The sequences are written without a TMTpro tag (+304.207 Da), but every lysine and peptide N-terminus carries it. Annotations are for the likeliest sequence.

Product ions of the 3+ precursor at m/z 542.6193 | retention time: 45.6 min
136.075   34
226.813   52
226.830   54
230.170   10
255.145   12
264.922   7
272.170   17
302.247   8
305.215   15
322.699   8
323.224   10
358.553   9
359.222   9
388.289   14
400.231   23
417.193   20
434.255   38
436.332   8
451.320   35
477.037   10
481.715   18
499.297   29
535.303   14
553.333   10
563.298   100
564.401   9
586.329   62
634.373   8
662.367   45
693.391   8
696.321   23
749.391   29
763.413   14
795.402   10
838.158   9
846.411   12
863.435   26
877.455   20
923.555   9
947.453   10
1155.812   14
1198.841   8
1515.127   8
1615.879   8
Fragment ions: {"272.17": "y_2 +PR", "400.23": "y_3 +Q", "499.30": "y_4 +V", "586.33": "y_5 +S", "749.39": "y_6 +Y", "863.44": "y_7 +N", "434.26": "b_1 +E", "563.30": "b_2 +E", "662.37": "b_3 +V", "763.41": "b_4 +T", "877.46": "b_5 +N", "255.15": "y_2-NH3", "846.41": "y_7-NH3", "947.45": "y_8-NH3", "535.30": "a_2", "634.37": "a_3", "136.08": "imm(Y)", "305.22": "whole tag"}
Peptide: EEVTNYSVQPR (prob. 0.99)
Mods: only the fixed ones | Calculated mass: 1624.8381 Da | Intensity explained: 57% | Bond coverage: 9 of 10 | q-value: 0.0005 | Precursor neutral mass: 1624.836 Da | Residues the ladder does not order: P10-R11

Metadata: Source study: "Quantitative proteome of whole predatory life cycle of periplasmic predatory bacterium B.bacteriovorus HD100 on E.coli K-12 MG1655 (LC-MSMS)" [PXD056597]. The biological material was derived from Bdellovibrio bacteriovorus HD100. Recorded for this sample: strain: HD100 and K-12 MG1655; material: cell pellet; genotype: wild type; medium: Ca/HEPES buffer. enzyme=trypsin. The mass spectrometer was Orbitrap Fusion Lumos.